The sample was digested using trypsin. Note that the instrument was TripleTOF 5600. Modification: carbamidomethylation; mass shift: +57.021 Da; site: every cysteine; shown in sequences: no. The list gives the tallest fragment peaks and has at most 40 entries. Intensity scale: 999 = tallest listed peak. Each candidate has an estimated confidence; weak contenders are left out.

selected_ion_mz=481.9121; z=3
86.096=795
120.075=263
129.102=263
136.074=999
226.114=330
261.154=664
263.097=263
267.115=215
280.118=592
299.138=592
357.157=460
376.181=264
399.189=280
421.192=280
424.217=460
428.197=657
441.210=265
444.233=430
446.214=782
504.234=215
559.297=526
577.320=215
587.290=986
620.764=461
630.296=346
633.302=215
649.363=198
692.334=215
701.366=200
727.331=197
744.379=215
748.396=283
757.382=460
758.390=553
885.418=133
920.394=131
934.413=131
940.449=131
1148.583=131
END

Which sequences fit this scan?
1. CLTALQGLYYNK (99%)

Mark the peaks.
- 86.10: immonium L/I
- 136.07: immonium Y
- 261.15: y(2)
- 357.16: b(3)-H2O
- 424.22: y(3)
- 428.20: b(4)-H2O
- 446.21: b(4)
- 559.30: b(5)
- 587.29: y(4)
- 727.33: b(7)-NH3
- 744.38: b(7)
- 757.38: y(6)

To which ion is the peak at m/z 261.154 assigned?
Peak at m/z 261.154, assigned y(2): the last 2 residues (NK), charge 1+.

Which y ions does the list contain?
y2, y3, y4 and y6.

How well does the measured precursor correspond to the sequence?
We calculate m/z 481.9149, so the error is -5.8 ppm.

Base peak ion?
You are looking at immonium Y at m/z 136.074, which corresponds to the immonium ion of tyrosine.